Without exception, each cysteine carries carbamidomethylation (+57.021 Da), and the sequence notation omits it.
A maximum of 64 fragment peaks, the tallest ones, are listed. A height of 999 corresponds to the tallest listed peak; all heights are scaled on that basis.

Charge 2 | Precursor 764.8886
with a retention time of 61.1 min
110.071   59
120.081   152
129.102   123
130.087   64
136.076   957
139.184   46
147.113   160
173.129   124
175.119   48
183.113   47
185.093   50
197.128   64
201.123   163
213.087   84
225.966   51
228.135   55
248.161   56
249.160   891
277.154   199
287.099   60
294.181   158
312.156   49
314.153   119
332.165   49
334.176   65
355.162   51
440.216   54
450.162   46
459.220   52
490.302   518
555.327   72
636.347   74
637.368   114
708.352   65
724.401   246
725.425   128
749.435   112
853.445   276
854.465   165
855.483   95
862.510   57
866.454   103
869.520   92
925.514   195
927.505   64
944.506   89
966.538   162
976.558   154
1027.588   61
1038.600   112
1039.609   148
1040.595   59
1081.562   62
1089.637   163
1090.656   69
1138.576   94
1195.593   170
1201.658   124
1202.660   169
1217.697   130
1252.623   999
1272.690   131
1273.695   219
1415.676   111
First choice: LYGGGDLESFPVFK
Reliability: firm, 99%
Other contenders: none
Precursor error: +1.1 ppm
Matched intensity: 59%
Bonds covered: 12 of 13
Explained peaks: Imm-F = 120.081, y1-H2O = 129.102, y1-NH3 = 130.087, Imm-Y = 136.076, y1 = 147.113, int(PV) = 197.128, a2 = 249.160, b2 = 277.154, int(GGGD) = 287.099, y2 = 294.181, b3 = 334.176, y4 = 490.302, y5 = 637.368, y13++ = 708.352, y6 = 724.401, y7 = 853.445, y8 = 966.538, y9 = 1081.562, y10 = 1138.576, y11 = 1195.593, y12 = 1252.623, y13 = 1415.676
Probable co-eluting peptide: DPVQLNLLYVQAR, 2+, precursor 764.93. Ions: y1 = 175.119, b2 = 213.087, b3 = 312.156, b4 = 440.216, y5 = 636.347, y6 = 749.435, y7 = 862.510, y8 = 976.558, y9 = 1089.637, y10 = 1217.697

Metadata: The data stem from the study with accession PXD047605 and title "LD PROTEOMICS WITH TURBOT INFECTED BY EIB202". The sample under study is from Scophthalmus maximus. Conditions of this sample: material: liver lipid droplets; time: 48 hours post-injection; treatment: PBS injection (control). Digestion was done with trypsin. The instrument was Q Exactive HF, and the fragmentation method was HCD.